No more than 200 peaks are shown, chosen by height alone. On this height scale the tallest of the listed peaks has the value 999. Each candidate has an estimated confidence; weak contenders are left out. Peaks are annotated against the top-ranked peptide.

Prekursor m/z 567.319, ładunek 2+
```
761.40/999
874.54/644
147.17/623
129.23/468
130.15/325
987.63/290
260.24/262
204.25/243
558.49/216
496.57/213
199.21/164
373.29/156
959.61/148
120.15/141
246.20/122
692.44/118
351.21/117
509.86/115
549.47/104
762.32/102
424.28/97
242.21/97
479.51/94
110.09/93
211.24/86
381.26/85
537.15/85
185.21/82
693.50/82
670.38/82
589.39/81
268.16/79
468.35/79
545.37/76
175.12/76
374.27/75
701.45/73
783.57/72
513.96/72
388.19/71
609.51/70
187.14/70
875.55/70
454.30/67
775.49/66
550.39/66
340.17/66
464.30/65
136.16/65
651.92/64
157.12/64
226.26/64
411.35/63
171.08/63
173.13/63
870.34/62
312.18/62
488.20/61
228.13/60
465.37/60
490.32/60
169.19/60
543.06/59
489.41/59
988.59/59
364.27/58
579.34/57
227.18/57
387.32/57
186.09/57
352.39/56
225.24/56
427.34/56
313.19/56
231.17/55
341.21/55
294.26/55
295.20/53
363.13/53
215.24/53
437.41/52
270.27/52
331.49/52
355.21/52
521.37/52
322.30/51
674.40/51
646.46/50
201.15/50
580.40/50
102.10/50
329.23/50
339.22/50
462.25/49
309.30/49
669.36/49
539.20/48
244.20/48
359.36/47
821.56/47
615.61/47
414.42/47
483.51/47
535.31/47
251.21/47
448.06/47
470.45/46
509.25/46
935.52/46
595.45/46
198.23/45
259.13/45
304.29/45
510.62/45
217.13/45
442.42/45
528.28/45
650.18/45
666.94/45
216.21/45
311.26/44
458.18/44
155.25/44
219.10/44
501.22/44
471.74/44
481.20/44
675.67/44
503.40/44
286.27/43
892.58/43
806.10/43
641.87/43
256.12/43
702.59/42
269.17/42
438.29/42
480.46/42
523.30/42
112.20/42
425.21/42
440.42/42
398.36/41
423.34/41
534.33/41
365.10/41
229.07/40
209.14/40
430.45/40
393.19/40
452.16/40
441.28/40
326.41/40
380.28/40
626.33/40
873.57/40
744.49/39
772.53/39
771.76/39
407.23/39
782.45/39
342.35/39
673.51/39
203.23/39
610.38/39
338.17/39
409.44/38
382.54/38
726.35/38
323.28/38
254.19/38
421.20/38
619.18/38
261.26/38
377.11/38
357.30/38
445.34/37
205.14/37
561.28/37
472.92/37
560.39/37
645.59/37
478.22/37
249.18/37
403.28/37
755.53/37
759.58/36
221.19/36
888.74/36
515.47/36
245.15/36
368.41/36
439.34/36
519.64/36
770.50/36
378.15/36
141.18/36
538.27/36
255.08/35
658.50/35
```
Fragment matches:
y1: 147.17
y2: 260.24
y3: 373.29
y5: 545.37
y7: 701.45
y7 2+: 351.21
y8: 772.53
y9: 935.52
b1: 199.21
b4: 490.32
b5: 589.39
b6: 646.46
b7: 761.40
b7 2+: 381.26
b8: 874.54
b9: 987.63
y1-H2O: 129.23
y2-H2O: 242.21
a9: 959.61
prec-H2O 2+: 558.49
imm. Y: 136.16
y7 iso1: 702.59
b7 iso1: 762.32
b8 iso1: 875.55
b9 iso1: 988.59
Best candidate: [Acetyl]-RYAGVGDIIK
Conf.: possible, 60%
Alternatives: anything else - possible, 40%
Observed mass: 1132.623 Da

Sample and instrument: Biological source: Salmonella phage SPN3US. Sample conditions: material: cells; medium: M9CA medium with glucose. Enzyme: trypsin. MS/MS acquired on Orbitrap Fusion Lumos. Low-resolution MS/MS; allow 0.5 m/z on fragment masses.